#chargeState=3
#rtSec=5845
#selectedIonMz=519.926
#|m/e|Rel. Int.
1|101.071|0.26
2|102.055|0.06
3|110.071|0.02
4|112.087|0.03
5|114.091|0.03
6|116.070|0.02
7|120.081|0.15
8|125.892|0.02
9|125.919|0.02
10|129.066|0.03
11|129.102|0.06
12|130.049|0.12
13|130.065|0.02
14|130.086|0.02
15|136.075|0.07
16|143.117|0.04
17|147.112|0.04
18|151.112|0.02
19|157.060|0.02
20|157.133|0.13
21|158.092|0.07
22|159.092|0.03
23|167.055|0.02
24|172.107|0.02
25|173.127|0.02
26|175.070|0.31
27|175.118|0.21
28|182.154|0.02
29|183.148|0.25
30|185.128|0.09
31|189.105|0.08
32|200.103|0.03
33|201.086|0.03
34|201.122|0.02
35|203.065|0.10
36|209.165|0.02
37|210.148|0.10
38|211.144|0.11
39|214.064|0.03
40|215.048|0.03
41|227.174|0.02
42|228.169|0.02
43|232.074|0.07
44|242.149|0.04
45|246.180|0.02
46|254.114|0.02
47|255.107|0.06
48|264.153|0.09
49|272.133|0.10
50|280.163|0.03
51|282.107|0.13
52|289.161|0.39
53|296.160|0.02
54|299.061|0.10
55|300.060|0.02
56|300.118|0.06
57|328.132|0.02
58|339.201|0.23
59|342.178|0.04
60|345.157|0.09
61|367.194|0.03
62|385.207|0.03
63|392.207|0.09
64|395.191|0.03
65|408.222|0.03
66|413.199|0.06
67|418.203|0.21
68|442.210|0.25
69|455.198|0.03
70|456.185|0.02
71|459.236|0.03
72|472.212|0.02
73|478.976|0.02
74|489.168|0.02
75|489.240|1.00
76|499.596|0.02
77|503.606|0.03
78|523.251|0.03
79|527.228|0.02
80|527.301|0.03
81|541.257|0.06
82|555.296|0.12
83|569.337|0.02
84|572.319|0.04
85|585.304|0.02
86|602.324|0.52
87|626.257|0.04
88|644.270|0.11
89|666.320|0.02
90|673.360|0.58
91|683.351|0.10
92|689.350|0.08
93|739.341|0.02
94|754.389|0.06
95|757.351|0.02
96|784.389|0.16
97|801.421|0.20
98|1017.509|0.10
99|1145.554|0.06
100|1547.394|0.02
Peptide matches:
1) DSPIQCIQAIAENR (confidence 0.99)
Monoisotopic mass: 1556.7617 Da
Intensity explained: 76%
Species: Homo sapiens
Residues whose order the peaks leave open: D1-S2
Annotation: Imm-Q 101.071 | Imm-E 102.055 | Imm-R-NH3 112.087 | internal AI-CO 157.133 | y(1)-NH3 158.092 | internal QA-CO 172.107 | a(2) 175.070 | y(1) 175.118 | internal PI-CO 183.148 | internal AI 185.128 | internal QA 200.103 | internal AE 201.086 | b(2) 203.065 | internal PI 211.144 | internal QC 232.074 | internal IQ 242.149 | y(2)-NH3 272.133 | b(3)-H2O 282.107 | y(2) 289.161 | b(3) 300.118 | internal PIQ 339.201 | internal IQC 345.157 | a(4) 385.207 | y(7)-H2O++ 392.207 | b(4)-H2O 395.191 | b(4) 413.199 | y(3) 418.203 | internal PIQC 442.210 | y(4)-NH3 472.212 | y(4) 489.240 | b(5)-H2O 523.251 | b(5) 541.257 | internal PIQCI 555.296 | y(5) 602.324 | b(6)-H2O 626.257 | b(6) 644.270 | y(6) 673.360 | internal PIQCIQ 683.351 | b(7)-H2O 739.341 | b(7) 757.351 | y(7)-NH3 784.389 | y(7) 801.421 | y(9) 1017.509

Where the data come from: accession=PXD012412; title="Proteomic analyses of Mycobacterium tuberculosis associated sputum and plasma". The study covers Mycobacterium tuberculosis and Homo sapiens. Proteomic survey of sputum and blood plasma from people with active tuberculosis, latent tuberculosis and healthy individuals, aiming to find biomarkers that distinguish infection outcomes. Conditions of this sample: extract: FASP tryptic digest. Proteolysis: trypsin. Spectra were acquired by HCD fragmentation; the instrument was Q Exactive.